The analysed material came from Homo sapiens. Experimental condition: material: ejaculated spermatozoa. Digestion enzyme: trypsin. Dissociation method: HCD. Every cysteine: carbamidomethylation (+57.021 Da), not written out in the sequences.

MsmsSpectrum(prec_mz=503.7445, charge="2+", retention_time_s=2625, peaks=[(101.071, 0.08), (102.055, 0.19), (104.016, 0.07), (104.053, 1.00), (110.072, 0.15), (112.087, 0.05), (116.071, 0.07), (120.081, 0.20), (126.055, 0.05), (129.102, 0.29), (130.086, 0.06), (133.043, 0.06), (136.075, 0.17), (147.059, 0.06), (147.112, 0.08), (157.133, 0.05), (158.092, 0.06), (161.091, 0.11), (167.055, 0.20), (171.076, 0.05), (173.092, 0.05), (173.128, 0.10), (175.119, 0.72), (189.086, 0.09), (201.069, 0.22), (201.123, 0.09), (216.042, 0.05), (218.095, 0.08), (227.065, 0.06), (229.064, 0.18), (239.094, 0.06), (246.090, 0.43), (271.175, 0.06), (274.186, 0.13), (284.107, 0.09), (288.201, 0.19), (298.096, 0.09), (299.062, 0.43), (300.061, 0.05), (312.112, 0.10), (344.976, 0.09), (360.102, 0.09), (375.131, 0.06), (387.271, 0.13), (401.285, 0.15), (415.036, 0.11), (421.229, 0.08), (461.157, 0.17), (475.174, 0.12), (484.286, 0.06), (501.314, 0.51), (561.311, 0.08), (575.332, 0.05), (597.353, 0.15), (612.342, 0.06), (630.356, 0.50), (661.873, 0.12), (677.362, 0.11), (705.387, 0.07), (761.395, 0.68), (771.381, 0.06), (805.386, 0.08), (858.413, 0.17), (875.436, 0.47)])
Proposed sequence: MNMENLVR (99%)
Calculated monoisotopic mass: 1005.4736 Da | Intensity explained: 53% | Protein match: DPY30 domain-containing protein 1 (DYDC1, Q8WWB3) | Observed mass: 1005.474 Da | Order taken from the database: none
Peaks accounted for: 102.06 (imm E), 104.05 (imm M), 112.09 (imm R-NH3), 158.09 (y1-NH3), 175.12 (y1), 218.10 (a2), 229.06 (b2-NH3), 246.09 (b2), 274.19 (y2), 360.10 (b3-NH3), 375.13 (internal NME), 387.27 (y3), 484.29 (y4-NH3), 501.31 (y4), 612.34 (y5-H2O), 630.36 (y5), 761.40 (y6), 858.41 (y7-NH3), 875.44 (y7)